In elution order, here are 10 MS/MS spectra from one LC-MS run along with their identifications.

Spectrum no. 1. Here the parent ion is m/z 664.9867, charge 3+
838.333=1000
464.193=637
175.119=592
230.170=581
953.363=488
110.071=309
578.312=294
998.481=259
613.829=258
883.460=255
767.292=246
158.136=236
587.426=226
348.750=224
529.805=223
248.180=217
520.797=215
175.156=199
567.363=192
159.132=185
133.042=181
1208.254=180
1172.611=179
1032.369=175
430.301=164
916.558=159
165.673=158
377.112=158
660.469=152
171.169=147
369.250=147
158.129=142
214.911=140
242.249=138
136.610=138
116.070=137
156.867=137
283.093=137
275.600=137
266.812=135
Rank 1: [TMT6plex]-K[TMT6plex]HGGSDN[Deamidated]ASTDC[Carbamidomethyl]ER
Conf.: very likely
Assignments: 110.07 -> H immonium, 133.04 -> C(cam) immonium, 175.12 -> y1, 230.17 -> whole tag, 377.11 -> internal TDC[Carbamidomethyl], 464.19 -> y3, 520.80 -> b6^2, 578.31 -> b7^2, 587.43 -> b1, 613.83 -> b8^2, 767.29 -> y6, 838.33 -> y7, 953.36 -> y8

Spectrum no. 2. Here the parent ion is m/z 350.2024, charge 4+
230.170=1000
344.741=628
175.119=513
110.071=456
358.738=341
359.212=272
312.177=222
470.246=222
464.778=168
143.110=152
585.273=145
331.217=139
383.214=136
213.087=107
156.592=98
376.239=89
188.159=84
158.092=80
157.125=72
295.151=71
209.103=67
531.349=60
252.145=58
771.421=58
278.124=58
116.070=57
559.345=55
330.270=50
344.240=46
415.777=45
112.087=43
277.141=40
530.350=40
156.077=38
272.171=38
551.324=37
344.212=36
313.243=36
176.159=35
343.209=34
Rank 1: [TMT6plex]-EK[TMT6plex]PN[Deamidated]SAHR
Conf.: near certain
Assignments: 110.07 -> H immonium, 112.09 -> R-NH3 immonium, 156.59 -> y2^2, 158.09 -> y1-NH3, 175.12 -> y1, 209.10 -> internal AH, 213.09 -> internal PN[Deamidated], 230.17 -> whole tag, 295.15 -> y2-NH3, 312.18 -> y2, 331.22 -> a1, 358.74 -> b2^2, 359.21 -> b1, 383.21 -> y3, 464.78 -> b4^2, 470.25 -> y4, 585.27 -> y5

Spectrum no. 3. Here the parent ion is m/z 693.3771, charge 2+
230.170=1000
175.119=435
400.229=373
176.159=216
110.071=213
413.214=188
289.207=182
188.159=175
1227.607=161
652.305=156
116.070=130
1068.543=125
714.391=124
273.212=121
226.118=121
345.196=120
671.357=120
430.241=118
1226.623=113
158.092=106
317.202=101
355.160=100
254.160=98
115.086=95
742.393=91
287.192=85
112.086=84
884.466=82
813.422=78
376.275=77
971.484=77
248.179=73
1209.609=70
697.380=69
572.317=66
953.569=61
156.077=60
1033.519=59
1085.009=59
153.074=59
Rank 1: [TMT6plex]-SPQEAAAAPGTR isolated at M+1
Conf.: near certain
Assignments: 112.09 -> R-NH3 immonium, 158.09 -> y1-NH3, 175.12 -> y1, 226.12 -> internal APG, 230.17 -> whole tag, 289.21 -> a1, 317.20 -> b1, 355.16 -> internal PQE, 413.21 -> y4-NH3, 430.24 -> y4, 572.32 -> y6, 671.36 -> b4, 714.39 -> y8, 742.39 -> b5, 813.42 -> b6, 884.47 -> b7, 971.48 -> y10, 1068.54 -> y11

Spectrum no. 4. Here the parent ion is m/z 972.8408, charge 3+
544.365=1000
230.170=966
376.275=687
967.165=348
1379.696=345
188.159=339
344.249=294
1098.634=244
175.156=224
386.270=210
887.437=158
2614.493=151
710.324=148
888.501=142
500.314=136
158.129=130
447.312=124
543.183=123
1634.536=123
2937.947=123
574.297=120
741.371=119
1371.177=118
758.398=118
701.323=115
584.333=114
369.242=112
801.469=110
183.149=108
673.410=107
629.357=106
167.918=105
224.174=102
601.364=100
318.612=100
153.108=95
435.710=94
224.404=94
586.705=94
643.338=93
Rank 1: [TMT6plex]-RNEEEESTSQIERPLSQEPAK[TMT6plex] isolated at M+1
Conf.: near certain
Assignments: 230.17 -> whole tag, 376.28 -> y1, 386.27 -> b1, 435.71 -> b5-NH3^2, 447.31 -> y2, 500.31 -> b2, 544.37 -> y3, 601.36 -> a3, 629.36 -> b3, 673.41 -> y4, 701.32 -> b10-H2O^2, 710.32 -> b10^2, 741.37 -> b4-NH3, 758.40 -> b4, 801.47 -> y5, 887.44 -> b5, 888.50 -> y6, 1098.63 -> y8

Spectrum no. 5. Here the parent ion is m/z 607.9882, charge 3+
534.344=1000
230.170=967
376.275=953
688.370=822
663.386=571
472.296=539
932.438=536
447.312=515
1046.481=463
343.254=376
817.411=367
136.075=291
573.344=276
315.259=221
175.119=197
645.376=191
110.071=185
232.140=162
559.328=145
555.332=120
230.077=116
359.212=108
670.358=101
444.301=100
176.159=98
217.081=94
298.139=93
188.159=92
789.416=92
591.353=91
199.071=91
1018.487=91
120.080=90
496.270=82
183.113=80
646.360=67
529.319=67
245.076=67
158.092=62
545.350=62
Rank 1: [TMT6plex]-IETN[Deamidated]EN[Deamidated]NLESAK[TMT6plex]
Conf.: very likely
Assignments: 199.07 -> internal TN[Deamidated]-H2O, 217.08 -> internal TN[Deamidated], 230.08 -> internal N[Deamidated]N, 230.17 -> whole tag, 245.08 -> internal N[Deamidated]E, 315.26 -> a1, 343.25 -> b1, 376.28 -> y1, 444.30 -> a2, 447.31 -> y2, 472.30 -> b2, 534.34 -> y3, 545.35 -> a3, 555.33 -> b3-H2O, 573.34 -> b3, 645.38 -> y4-H2O, 646.36 -> y4-NH3, 663.39 -> y4, 670.36 -> b4-H2O, 688.37 -> b4, 789.42 -> a5, 817.41 -> b5, 932.44 -> b6, 1018.49 -> a7, 1046.48 -> b7

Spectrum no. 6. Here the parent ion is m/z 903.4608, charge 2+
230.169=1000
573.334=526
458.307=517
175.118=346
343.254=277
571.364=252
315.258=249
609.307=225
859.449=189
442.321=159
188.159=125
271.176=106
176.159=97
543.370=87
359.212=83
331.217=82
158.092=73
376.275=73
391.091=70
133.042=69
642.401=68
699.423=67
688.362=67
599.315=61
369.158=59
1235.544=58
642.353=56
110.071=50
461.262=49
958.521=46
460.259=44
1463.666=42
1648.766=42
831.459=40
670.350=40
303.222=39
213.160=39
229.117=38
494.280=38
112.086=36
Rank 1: [TMT6plex]-IVEAGC[Carbamidomethyl]VC[Carbamidomethyl]N[Deamidated]DAVIR
Conf.: near certain
Assignments: 112.09 -> R-NH3 immonium, 133.04 -> C(cam) immonium, 158.09 -> y1-NH3, 175.12 -> y1, 213.16 -> internal VI, 229.12 -> internal VE, 230.17 -> whole tag, 271.18 -> y2-NH3, 315.26 -> a1, 343.25 -> b1, 391.09 -> internal C[Carbamidomethyl]N[Deamidated]D, 442.32 -> b2, 458.31 -> y4, 543.37 -> a3, 571.36 -> b3, 573.33 -> y5, 642.40 -> b4, 670.35 -> y6-H2O, 688.36 -> y6, 699.42 -> b5, 831.46 -> a6, 859.45 -> b6, 958.52 -> b7, 1235.54 -> y11, 1463.67 -> y13

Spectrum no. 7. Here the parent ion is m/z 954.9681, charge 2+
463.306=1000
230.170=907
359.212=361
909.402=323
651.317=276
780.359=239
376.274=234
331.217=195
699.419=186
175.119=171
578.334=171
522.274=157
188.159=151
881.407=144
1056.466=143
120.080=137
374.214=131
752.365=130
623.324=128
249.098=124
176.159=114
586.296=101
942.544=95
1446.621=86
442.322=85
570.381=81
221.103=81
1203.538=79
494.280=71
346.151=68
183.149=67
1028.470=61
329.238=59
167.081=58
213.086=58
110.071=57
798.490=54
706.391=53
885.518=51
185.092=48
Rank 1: [TMT6plex]-EYEEEFFQN[Deamidated]SK[TMT6plex]
Conf.: near certain
Assignments: 120.08 -> F immonium, 230.17 -> whole tag, 331.22 -> a1, 359.21 -> b1, 376.27 -> y1, 463.31 -> y2, 494.28 -> a2, 522.27 -> b2, 578.33 -> y3, 623.32 -> a3, 651.32 -> b3, 706.39 -> y4, 752.37 -> a4, 780.36 -> b4, 881.41 -> a5, 909.40 -> b5, 1028.47 -> a6, 1056.47 -> b6, 1203.54 -> b7, 1446.62 -> b9

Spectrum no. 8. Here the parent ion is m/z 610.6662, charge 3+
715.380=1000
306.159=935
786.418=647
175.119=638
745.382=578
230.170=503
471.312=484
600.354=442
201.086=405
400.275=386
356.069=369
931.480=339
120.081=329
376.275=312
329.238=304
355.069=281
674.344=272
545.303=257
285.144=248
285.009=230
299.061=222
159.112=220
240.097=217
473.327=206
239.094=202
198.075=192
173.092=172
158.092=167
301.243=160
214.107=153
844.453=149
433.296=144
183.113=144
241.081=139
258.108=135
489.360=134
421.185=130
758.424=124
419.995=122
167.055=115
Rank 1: [TMT6plex]-VAAEN[Deamidated]ALSVAEEQIR
Conf.: near certain
Assignments: 158.09 -> y1-NH3, 173.09 -> internal AE-CO, 175.12 -> y1, 201.09 -> internal AE, 230.17 -> whole tag, 240.10 -> internal EQ-H2O, 258.11 -> internal EQ, 301.24 -> a1, 329.24 -> b1, 400.28 -> b2, 471.31 -> b3, 545.30 -> y4, 600.35 -> b4, 674.34 -> y5, 715.38 -> b5, 745.38 -> y6, 758.42 -> a6, 786.42 -> b6, 844.45 -> y7, 931.48 -> y8

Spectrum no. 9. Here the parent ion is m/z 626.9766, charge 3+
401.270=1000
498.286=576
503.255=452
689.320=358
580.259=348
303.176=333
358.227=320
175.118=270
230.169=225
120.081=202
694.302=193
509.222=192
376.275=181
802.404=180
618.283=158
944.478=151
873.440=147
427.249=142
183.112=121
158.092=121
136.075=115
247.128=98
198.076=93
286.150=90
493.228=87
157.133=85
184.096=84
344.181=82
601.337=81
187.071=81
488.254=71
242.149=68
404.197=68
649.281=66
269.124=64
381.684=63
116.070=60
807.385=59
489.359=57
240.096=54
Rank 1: [TMT6plex]-QC[Trioxidation]ANLQAAIADAEQR
Conf.: very likely
Assignments: 158.09 -> y1-NH3, 175.12 -> y1, 187.07 -> internal AD, 230.17 -> whole tag, 242.15 -> internal LQ, 286.15 -> y2-NH3, 303.18 -> y2, 358.23 -> b1, 503.26 -> y4, 509.22 -> b2, 580.26 -> b3, 618.28 -> y5, 689.32 -> y6, 694.30 -> b4, 802.40 -> y7, 807.39 -> b5, 873.44 -> y8, 944.48 -> y9

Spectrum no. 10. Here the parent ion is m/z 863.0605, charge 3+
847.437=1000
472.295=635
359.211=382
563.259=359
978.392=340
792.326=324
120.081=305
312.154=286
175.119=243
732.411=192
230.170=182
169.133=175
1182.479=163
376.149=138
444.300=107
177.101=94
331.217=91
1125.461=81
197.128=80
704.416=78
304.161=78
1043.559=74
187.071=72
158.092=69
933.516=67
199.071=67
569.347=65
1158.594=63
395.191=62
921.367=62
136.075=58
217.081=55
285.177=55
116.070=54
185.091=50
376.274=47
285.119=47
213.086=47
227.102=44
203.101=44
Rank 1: [TMT6plex]-ELPYDP[Oxidation]VDTEGFGEGGDMQER isolated at M+1
Conf.: very likely
Assignments: 120.08 -> F immonium, 136.08 -> Y immonium, 158.09 -> y1-NH3, 175.12 -> y1, 187.07 -> internal EG, 199.07 -> internal DT-H2O, 217.08 -> internal DT, 230.17 -> whole tag, 304.16 -> y2, 331.22 -> a1, 359.21 -> b1, 376.15 -> internal PYD, 444.30 -> a2, 472.30 -> b2, 563.26 -> y4, 569.35 -> b3, 704.42 -> a4, 732.41 -> b4, 792.33 -> y7, 847.44 -> b5, 921.37 -> y8, 978.39 -> y9, 1125.46 -> y10, 1182.48 -> y11

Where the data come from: Sample species: Homo sapiens. Sample details: strain: KKU-213; material: biliary tract cancer cells; extract: whole proteome. Peptides were produced with trypsin as the protease. Which instrument? Q Exactive.